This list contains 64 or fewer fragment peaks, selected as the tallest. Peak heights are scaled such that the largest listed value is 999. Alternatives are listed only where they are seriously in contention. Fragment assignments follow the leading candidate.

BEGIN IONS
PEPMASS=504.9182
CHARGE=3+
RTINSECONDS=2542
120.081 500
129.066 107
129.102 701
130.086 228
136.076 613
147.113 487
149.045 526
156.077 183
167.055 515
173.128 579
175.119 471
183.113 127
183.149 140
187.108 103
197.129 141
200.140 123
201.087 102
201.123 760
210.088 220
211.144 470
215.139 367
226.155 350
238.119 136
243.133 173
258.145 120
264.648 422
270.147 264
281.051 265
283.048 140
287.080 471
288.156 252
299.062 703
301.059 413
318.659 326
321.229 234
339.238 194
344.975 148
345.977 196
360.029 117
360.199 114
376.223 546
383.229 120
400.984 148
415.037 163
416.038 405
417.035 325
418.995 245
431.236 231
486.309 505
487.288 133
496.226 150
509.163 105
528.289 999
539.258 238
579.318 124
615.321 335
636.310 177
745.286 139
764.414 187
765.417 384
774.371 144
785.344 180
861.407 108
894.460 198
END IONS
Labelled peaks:
175.119,y1
200.140,a2
264.648,y5 2+
360.199,y3
431.236,y4
528.289,y5
615.321,y6
785.344,b8
Ranked matches: {"QVAEQGGDLSPAANR": "very likely"}
Mods: none | Formula: C61H101N21O24 | Calculated monoisotopic mass: 1511.7328 Da | Mass error: -0.0 ppm | Bonds covered: 6 of 14 | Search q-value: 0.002 | Taxon: Homo sapiens | Precursor neutral mass: 1511.733 Da

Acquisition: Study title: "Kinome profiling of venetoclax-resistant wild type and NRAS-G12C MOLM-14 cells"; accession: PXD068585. Origin (species): Homo sapiens. Sample details: strain: MOLM-14; material: cells; genotype: NRAS G12C; extract: multiplexed kinase inhibitor bead enrichment. Proteins were digested with trypsin. Tandem mass spectra were obtained on Q Exactive HF by means of HCD fragmentation.